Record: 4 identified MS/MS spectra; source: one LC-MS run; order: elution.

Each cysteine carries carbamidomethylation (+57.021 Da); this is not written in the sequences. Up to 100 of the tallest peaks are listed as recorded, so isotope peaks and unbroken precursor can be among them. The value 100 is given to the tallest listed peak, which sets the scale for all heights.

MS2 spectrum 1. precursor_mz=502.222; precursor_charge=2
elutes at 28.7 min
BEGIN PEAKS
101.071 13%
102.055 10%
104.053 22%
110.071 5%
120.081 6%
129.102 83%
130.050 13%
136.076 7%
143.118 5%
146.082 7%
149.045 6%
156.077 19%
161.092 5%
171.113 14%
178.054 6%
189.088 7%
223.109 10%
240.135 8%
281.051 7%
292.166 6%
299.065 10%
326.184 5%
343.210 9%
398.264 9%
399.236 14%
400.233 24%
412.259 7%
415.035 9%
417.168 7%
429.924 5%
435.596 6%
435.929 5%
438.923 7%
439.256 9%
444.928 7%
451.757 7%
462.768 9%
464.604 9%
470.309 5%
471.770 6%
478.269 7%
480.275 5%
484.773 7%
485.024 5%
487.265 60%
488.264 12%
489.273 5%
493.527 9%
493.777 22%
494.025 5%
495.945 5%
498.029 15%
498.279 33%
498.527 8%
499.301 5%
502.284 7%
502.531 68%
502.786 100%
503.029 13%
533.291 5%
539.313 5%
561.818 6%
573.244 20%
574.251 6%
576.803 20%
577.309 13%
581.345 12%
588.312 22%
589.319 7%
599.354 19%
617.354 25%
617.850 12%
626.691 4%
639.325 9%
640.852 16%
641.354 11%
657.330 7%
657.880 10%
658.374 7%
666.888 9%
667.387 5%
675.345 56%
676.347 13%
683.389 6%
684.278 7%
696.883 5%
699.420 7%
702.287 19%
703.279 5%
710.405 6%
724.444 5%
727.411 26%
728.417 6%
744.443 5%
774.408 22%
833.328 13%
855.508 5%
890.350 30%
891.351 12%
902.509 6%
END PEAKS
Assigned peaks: 156.077 (y1 +H), 326.184 (y3 +GI), 573.244 (y5 +SC), 702.287 (y6 +E), 833.328 (y7 +M), 417.168 (y7²⁺), 890.350 (y8 +G), 171.113 (b2 +LG), 684.278 (y6-H2O), 143.118 (a2), 102.055 (imm E), 104.053 (imm M), 110.071 (imm H), 574.251 (y5 M+1), 891.351 (y8 M+1)
Ranked matches:
  LGMESCGIH | 98%
Cleavages seen: 6 of 8

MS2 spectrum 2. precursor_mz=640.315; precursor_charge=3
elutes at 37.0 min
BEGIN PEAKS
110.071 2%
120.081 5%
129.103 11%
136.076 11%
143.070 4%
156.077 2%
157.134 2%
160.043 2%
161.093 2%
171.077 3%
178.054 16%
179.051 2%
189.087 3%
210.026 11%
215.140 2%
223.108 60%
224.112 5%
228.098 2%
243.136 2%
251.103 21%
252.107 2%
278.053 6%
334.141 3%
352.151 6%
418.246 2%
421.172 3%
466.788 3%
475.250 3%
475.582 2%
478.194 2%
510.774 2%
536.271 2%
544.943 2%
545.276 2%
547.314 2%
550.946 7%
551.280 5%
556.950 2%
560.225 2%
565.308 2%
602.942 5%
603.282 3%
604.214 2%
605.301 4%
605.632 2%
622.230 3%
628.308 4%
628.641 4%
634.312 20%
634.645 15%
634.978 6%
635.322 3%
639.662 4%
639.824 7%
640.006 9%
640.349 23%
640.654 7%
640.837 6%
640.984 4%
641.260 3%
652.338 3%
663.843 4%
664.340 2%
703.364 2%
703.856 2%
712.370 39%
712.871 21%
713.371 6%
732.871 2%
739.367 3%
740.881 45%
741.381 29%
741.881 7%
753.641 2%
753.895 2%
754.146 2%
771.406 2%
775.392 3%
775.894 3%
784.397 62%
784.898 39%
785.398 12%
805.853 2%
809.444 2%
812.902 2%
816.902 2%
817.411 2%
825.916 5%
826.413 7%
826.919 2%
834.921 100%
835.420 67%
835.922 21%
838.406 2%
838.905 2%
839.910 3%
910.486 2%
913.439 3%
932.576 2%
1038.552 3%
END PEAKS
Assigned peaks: 418.246 (y4), 565.308 (y5 +F), 652.338 (y6 +S), 739.367 (y7 +S), 826.413 (y8 +S), 913.439 (y9 +S), 663.843 (y13²⁺), 712.370 (y14²⁺ +P), 740.881 (y15²⁺ +G), 784.397 (y16²⁺ +S), 834.921 (y17²⁺ +T), 556.950 (y17³⁺), 251.103 (b2 +SY), 352.151 (b3 +T), 703.364 (y14-H2O²⁺), 703.856 (y14-NH3²⁺), 775.392 (y16-H2O²⁺), 825.916 (y17-H2O²⁺), 334.141 (b3-H2O), 421.172 (b4-H2O), 478.194 (b5-H2O), 223.108 (a2), 161.093 (int(TS-CO)), 171.077 (int(TS-H2O)), 189.087 (int(TS)), 120.081 (imm F), 136.076 (imm Y), 224.112 (a2 M+1), 252.107 (b2 M+1), 664.340 (y13²⁺ M+1), 712.871 (y14²⁺ M+1), 713.371 (y14²⁺ M+2), 741.381 (y15²⁺ M+1), 741.881 (y15²⁺ M+2), 775.894 (y16-H2O²⁺ M+1), 784.898 (y16²⁺ M+1), 785.398 (y16²⁺ M+2), 835.420 (y17²⁺ M+1), 835.922 (y17²⁺ M+2)
Ranked matches:
  SYTSGPGSRISSSSFSRVG | 99%
Cleavages seen: 11 of 18; Protein: Keratin, type II cytoskeletal 8 (KRT8, P05787); Position in protein: 24-42; Taxon: Homo sapiens

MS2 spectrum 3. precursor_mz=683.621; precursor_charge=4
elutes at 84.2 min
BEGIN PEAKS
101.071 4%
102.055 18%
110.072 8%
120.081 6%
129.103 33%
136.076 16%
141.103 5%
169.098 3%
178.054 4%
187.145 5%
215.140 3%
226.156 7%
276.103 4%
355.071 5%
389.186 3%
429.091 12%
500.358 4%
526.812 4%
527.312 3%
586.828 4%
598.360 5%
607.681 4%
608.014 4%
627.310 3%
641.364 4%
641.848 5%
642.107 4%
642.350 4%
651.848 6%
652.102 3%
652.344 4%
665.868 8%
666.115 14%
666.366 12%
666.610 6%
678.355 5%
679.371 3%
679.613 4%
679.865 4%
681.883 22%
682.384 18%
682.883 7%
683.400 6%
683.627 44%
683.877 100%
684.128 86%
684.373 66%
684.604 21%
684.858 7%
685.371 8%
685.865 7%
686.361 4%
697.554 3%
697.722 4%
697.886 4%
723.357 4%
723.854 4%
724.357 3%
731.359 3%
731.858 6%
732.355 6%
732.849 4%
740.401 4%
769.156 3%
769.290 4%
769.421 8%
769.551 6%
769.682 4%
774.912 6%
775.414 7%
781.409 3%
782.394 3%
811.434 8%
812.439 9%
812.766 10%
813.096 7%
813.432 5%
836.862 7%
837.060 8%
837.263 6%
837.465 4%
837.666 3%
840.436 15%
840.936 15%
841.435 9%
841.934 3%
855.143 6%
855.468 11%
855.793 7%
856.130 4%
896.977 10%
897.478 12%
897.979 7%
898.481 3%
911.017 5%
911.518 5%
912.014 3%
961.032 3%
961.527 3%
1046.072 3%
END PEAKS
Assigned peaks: 681.883 (y11²⁺), 774.912 (y13²⁺ +AD), 840.436 (y14²⁺ +M), 896.977 (y15²⁺ +I), 961.032 (y16²⁺ +K), 812.439 (y21³⁺), 855.143 (y22³⁺ +K), 665.868 (y23⁴⁺ +P), 169.098 (b2 +AP), 627.310 (b6), 740.401 (b7 +L), 811.434 (b8 +A), 526.812 (b10²⁺ +KI), 129.103 (y1-H2O), 141.103 (a2), 679.371 (precursor-NH3⁴⁺), 683.627 (precursor⁴⁺), 101.071 (imm Q), 102.055 (imm E), 136.076 (imm Y), 527.312 (b10²⁺ M+1), 666.115 (y23⁴⁺ M+1), 666.366 (y23⁴⁺ M+2), 682.384 (y11²⁺ M+1), 682.883 (y11²⁺ M+2), 683.877 (precursor⁴⁺ M+1), 684.128 (precursor⁴⁺ M+2), 684.373 (precursor⁴⁺ M+3), 775.414 (y13²⁺ M+1), 840.936 (y14²⁺ M+1), 841.435 (y14²⁺ M+2), 841.934 (y14²⁺ M+3), 897.478 (y15²⁺ M+1), 897.979 (y15²⁺ M+2), 898.481 (y15²⁺ M+3), 961.527 (y16²⁺ M+1)
Ranked matches:
  APKSQDLAKIMADIRAQYDELARK | 90%
Cleavages seen: 10 of 23; Protein: Keratin, type I cytoskeletal 18 (KRT18, P05783); Position in protein: 239-262; Taxon: Homo sapiens

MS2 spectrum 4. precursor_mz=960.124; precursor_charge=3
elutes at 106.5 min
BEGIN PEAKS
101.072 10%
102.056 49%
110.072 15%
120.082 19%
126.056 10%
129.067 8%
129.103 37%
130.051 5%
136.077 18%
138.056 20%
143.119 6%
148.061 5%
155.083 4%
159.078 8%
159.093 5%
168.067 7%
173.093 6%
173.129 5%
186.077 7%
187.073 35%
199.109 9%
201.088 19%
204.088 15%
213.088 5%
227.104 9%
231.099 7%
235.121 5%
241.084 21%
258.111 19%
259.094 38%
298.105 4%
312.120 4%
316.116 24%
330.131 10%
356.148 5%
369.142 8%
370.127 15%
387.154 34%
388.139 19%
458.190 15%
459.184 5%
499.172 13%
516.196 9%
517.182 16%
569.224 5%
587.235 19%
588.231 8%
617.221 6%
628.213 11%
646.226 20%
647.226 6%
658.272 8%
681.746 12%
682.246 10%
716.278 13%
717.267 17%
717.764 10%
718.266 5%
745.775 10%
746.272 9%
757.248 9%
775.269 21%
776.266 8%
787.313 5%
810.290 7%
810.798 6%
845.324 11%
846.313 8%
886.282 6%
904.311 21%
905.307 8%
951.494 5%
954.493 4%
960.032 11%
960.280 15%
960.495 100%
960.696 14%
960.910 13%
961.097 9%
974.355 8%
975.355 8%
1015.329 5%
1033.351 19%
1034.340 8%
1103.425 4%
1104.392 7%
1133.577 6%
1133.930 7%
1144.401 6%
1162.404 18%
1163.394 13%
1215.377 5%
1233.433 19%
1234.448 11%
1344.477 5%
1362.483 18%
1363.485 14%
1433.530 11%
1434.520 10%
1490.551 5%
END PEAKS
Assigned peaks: 259.094 (b2 +EE), 388.139 (b3 +E), 517.182 (b4 +E), 646.226 (b5 +E), 775.269 (b6 +E), 904.311 (b7 +E), 1033.351 (b8 +E), 129.067 (y1-H2O), 130.051 (y1-NH3), 258.111 (y2-NH3), 241.084 (b2-H2O), 370.127 (b3-H2O), 499.172 (b4-H2O), 628.213 (b5-H2O), 1144.401 (b9-NH3), 102.056 (a1), 231.099 (a2), 369.142 (int(EEQ-H2O)), 387.154 (int(EEQ)), 516.196 (int(EEEQ)), 101.072 (imm Q), 120.082 (imm F), 159.093 (imm W), 647.226 (b5 M+1), 776.266 (b6 M+1), 905.307 (b7 M+1)
Ranked matches:
  EEEEEEEEQIKAFQEKQKRWQQ | 90%
Cleavages seen: 7 of 21; Protein: Protein FAM9A (FAM9A, Q8IZU1); Position in protein: 268-289; Taxon: Homo sapiens

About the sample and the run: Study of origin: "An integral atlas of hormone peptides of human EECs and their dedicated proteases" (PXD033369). Sample origin: Homo sapiens. Lysates: urea lysis, methanol/chloroform peptide extraction; supernatants acidified. Reduction/alkylation, Oasis HLB SPE. Nano-LC C18 (Poroshell 50 cm), 95 min gradient, Orbitrap Exploris 480 DDA, stepped HCD. Measurement was carried out with no protease digestion. Instrument for these spectra: Orbitrap Exploris 480.